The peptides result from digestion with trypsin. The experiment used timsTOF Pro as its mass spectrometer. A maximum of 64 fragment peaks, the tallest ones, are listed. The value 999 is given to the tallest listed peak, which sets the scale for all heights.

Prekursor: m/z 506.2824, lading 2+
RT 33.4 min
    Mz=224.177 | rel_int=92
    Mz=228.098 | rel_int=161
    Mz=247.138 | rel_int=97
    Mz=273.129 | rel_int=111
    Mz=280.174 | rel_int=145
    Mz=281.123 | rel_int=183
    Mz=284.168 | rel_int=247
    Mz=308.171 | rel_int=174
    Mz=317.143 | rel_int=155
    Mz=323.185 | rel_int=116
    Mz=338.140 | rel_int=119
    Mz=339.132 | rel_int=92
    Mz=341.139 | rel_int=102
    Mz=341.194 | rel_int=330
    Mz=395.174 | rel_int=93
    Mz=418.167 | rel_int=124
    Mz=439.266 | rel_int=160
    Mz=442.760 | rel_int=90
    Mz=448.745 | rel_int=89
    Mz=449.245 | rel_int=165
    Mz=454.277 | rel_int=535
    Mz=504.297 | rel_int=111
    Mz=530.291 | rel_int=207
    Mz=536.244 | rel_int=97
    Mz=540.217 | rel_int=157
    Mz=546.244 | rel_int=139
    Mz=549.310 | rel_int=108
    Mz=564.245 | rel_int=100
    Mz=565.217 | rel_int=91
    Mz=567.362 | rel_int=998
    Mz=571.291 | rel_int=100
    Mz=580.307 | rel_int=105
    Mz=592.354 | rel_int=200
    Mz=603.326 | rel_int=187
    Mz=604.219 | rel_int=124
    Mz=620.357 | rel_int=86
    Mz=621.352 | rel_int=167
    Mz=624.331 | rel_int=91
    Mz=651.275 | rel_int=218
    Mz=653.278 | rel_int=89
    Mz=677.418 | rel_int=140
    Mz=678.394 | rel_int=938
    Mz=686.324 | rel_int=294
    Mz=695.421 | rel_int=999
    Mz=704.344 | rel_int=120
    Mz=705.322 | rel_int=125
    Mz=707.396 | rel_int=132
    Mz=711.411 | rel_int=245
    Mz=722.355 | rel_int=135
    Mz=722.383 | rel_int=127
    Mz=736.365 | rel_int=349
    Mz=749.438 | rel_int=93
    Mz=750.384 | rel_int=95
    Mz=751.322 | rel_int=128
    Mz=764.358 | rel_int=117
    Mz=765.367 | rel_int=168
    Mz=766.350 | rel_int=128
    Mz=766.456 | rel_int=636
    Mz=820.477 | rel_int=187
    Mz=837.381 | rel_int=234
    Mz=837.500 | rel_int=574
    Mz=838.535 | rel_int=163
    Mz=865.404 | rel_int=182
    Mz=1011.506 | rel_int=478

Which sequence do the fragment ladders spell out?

The neutral mass is 1010.550 Da for the 2+ precursor at m/z 506.2824.

y-ion ladder, read starting at the C-terminus, from H2O plus a proton (19.018):
y2 284.168: +265.150 = a gap (could be H + K, in either order)
y3 341.194: +57.026 = G
y4 454.277: +113.083 = L/I
y5 567.362: +113.085 = L/I
y6 695.421: +128.059 = Q
y7 766.456: +71.035 = A
y8 837.500: +71.044 = A
Mass difference, last y ion to MH+: 174.06 = perhaps S + S

What the steps support is [gap 174.06]AAQLLG[gap 265.150]; they leave the rest open. L is written for L/I.

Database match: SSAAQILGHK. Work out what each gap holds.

174.06 Da is SS, whose residues add up to 174.064.
265.150 Da is HK, whose residues add up to 265.154.
The whole peptide comes to 1010.551 Da, against 1010.550 measured.

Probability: 99%
Annotation: b3-H2O at 228.098; y2 at 284.168; internal LGH at 308.171; b4 at 317.143; y3-H2O at 323.185; y3 at 341.194; y4 at 454.277; y5 at 567.362; y6-NH3 at 678.394; y6 at 695.421; y7-NH3 at 749.438; y7 at 766.456; y8-NH3 at 820.477; y8 at 837.500
Probably co-isolated: DYRESLTK, charge 2, m/z 506.26; its peaks: b4 at 564.245; b5 at 651.275; b6 at 764.358; b7 at 865.404